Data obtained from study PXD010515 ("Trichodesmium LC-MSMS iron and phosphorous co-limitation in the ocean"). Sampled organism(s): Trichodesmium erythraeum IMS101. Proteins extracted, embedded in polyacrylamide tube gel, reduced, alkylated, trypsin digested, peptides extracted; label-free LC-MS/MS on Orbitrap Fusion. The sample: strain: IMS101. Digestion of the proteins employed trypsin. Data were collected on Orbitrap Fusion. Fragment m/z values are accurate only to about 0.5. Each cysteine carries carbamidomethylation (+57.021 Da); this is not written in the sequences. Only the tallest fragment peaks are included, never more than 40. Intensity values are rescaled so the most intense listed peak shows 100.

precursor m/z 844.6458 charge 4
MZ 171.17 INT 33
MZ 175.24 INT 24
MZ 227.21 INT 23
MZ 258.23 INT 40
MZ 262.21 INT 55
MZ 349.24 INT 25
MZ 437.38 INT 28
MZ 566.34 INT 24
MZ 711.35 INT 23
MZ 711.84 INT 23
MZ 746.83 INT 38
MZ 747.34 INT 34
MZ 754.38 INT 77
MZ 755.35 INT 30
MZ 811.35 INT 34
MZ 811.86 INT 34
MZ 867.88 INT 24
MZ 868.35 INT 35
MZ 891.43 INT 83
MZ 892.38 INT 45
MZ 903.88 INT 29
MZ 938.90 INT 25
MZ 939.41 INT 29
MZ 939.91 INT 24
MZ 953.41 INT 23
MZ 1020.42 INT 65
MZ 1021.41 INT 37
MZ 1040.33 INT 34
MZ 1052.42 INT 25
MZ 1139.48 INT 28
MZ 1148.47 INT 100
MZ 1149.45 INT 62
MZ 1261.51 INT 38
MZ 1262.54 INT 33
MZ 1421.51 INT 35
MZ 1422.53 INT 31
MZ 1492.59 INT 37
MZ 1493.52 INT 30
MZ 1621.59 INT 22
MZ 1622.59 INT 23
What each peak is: y3 = 437.38, y4 = 566.34, y6 = 754.38, y7 = 891.43, y8 = 1020.42, y9 = 1148.47, y10 = 1261.51, y11 = 1421.51, y11++ = 711.35, y12 = 1492.59, y12++ = 746.83, y13 = 1621.59, y13++ = 811.35, y14++ = 867.88, y16++ = 939.41, b2 = 262.21, b3 = 349.24, y1 or b3++ = 175.24, y15++ or b25+++ = 903.88, y6 isotope = 755.35, y7 isotope = 892.38, y8 isotope = 1021.41, y9 isotope = 1149.45, y10 isotope = 1262.54, y11 isotope = 1422.53, y12 isotope = 1493.52, y13 isotope = 1622.59
Sequence: TCSPIQSSHSSEVVAALEACIQEHSTEYVR 0.99
Mods: only the fixed ones
Error: +1.0 ppm
Matched intensity: 74%
Cleavages seen: 14 of 29
Source protein: Carboxysome assembly protein CcmM (Tery_3849, Q10XY3)
Position in protein: 262-291
Stretches of unproven order: T1-C2, P4-V14, S25-T26, Y28-R30